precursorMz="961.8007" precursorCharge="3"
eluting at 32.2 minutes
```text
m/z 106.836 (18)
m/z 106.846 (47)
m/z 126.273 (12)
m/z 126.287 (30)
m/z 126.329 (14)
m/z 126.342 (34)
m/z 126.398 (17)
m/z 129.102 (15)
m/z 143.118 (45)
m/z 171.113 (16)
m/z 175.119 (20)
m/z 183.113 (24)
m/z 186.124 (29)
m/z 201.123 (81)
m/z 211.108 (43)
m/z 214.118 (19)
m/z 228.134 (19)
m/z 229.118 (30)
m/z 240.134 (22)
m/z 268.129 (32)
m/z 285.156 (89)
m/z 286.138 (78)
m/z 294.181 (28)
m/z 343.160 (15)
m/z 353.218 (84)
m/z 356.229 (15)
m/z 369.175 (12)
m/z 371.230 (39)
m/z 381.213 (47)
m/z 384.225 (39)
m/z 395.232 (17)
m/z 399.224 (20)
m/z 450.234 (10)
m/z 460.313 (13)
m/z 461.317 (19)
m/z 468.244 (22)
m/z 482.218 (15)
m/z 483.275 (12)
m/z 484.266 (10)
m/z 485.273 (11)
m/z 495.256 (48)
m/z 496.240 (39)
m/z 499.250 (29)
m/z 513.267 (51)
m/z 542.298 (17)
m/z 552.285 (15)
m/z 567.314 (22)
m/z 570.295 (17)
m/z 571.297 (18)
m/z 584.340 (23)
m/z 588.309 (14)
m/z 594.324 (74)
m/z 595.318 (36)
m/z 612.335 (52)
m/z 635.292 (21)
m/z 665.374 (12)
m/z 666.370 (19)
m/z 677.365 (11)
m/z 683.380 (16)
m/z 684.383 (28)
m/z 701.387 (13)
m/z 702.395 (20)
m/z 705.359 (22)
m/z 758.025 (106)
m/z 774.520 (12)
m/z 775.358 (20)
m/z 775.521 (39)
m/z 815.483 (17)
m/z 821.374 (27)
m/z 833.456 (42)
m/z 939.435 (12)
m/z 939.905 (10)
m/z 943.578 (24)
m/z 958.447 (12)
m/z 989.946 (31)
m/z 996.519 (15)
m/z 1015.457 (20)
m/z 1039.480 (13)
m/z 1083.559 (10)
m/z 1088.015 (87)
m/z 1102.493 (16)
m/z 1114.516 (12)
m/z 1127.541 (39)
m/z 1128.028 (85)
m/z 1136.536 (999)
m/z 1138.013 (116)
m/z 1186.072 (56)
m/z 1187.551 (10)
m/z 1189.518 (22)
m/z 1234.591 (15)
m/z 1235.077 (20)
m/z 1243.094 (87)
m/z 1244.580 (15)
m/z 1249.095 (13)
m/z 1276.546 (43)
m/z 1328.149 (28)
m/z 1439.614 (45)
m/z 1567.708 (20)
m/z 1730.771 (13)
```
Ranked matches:
  EVGINVPPVTFYKYSSSGHWNNTMR, probability 0.99
Modifications: none
Chemical formula: C130H191N35O38S
Calculated mass: 2882.3810 Da
Precursor error: -0.3 ppm
Intensity explained: 71%
Cleavages seen: 20 of 24
Organism: Akkermansia muciniphila
Matched peaks:
- 175.119: y1
- 635.292: y5
- 821.374: y6
- 958.447: y7
- 1015.457: y8
- 1102.493: y9
- 1189.518: y10
- 1276.546: y11
- 1439.614: y12
- 1567.708: y13
- 1730.771: y14
- 939.435: y15^2
- 989.946: y16^2
- 1039.480: y17^2
- 1088.015: y18^2
- 1136.536: y19^2
- 1186.072: y20^2
- 1243.094: y21^2
- 1328.149: y23^2
- 229.118: b2
- 286.138: b3
- 399.224: b4
- 513.267: b5
- 612.335: b6
- 775.358: y13-H2O^2
- 1127.541: y19-H2O^2
- 1128.028: y19-NH3^2
- 1234.591: y21-NH3^2
- 211.108: b2-H2O
- 268.129: b3-H2O
- 381.213: b4-H2O
- 495.256: b5-H2O
- 496.240: b5-NH3
- 594.324: b6-H2O
- 595.318: b6-NH3
- 201.123: a2
- 371.230: a4
- 485.273: a5
- 584.340: a6
- 143.118: int(GI-CO)
- 171.113: int(GI)
- 186.124: int(NV-CO)
- 214.118: int(NV)
- 228.134: int(IN)
- 285.156: int(GIN)
- 294.181: int(VPP)
- 384.225: int(VGIN)
- 395.232: int(PPVT)
- 542.298: int(PPVTF)
- 705.359: int(PPVTFY)

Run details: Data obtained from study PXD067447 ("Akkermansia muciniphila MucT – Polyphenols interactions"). Species sampled: Akkermansia muciniphila ATCC BAA-835. Sample details: strain: MucT (ATCC BAA-835); material: cells; medium: basal medium; treatment: vehicle control; time: 21 h. The digesting enzyme was trypsin. Fragmentation was carried out by HCD, with Orbitrap Exploris 480 as the instrument.